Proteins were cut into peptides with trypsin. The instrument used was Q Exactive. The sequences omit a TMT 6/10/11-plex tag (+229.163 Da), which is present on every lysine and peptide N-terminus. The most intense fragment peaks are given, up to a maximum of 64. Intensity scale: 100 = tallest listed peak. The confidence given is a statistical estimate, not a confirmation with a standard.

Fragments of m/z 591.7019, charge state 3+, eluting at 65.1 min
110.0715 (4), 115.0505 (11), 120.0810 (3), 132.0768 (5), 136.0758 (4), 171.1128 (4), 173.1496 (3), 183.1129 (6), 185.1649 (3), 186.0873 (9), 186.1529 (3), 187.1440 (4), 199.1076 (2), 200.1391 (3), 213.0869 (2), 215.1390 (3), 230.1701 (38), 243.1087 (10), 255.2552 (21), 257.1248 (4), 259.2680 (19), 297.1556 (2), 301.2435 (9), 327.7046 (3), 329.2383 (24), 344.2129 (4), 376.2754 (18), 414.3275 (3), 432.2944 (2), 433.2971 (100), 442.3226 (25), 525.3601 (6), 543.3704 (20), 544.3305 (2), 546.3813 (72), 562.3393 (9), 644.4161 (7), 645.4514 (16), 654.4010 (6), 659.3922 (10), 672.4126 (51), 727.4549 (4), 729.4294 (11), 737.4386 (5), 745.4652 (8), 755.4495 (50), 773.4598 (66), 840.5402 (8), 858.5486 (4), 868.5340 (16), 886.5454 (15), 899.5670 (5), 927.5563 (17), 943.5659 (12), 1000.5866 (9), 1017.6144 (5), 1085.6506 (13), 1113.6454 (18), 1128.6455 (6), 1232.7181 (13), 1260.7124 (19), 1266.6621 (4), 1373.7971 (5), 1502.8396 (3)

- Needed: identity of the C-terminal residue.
  Lysine (K)

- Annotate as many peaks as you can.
  376.2754 → y1
433.2971 → y2
546.3813 → y3
645.4514 → y4
329.2383 → b1
442.3226 → b2
543.3704 → b3
672.4126 → b4
773.4598 → b5
886.5454 → b6
943.5659 → b7
1000.5866 → b8
1128.6455 → b9
525.3601 → b3-H2O
654.4010 → b4-H2O
755.4495 → b5-H2O
868.5340 → b6-H2O
301.2435 → a1
414.3275 → a2
644.4161 → a4
745.4652 → a5
858.5486 → a6
115.0505 → int GG
171.1128 → int LG
186.0873 → int GQ
187.1440 → int IT-CO
215.1390 → int IT
243.1087 → int GGQ
230.1701 → whole tag

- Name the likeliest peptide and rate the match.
  VITETLGGQVLGK, probability 0.99
Likely also present: NKPEWFLEISPEGK (4+), giving y3 562.3393, y4 659.3922, b5 1113.6454, b6 1260.7124, b7 1373.7971, b8 1502.8396